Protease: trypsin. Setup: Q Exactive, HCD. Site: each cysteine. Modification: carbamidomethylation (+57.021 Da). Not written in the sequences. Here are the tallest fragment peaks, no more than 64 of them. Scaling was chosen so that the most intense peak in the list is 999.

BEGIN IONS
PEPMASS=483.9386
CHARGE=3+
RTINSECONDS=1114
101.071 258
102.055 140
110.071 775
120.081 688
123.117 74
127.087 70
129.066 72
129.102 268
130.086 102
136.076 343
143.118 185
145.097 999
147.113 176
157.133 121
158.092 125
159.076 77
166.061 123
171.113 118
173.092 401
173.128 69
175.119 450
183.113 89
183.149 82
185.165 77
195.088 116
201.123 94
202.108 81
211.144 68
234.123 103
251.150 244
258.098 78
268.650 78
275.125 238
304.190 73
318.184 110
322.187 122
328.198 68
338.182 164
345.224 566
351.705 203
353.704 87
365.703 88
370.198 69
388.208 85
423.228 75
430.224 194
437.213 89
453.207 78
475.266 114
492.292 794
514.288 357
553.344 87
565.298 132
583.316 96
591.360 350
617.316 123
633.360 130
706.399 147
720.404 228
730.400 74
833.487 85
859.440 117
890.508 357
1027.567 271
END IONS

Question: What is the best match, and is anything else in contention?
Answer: TAIHHGLEVFGIR (0.99)

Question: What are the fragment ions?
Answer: 102.055 -> immonium E; 110.071 -> immonium H; 120.081 -> immonium F; 143.118 -> int(GL-CO); 145.097 -> a2; 158.092 -> y1-NH3; 171.113 -> int(GL); 173.092 -> b2; 175.119 -> y1; 195.088 -> int(HG); 251.150 -> int(IH); 275.125 -> int(HH); 322.187 -> int(AIH); 328.198 -> y3-NH3; 345.224 -> y3; 365.703 -> b7^2; 388.208 -> int(IHH); 430.224 -> b8^2; 437.213 -> int(HGLE); 475.266 -> y4-NH3; 492.292 -> y4; 514.288 -> y9^2; 591.360 -> y5; 617.316 -> b6; 720.404 -> y6; 730.400 -> b7; 833.487 -> y7; 859.440 -> b8; 890.508 -> y8; 1027.567 -> y9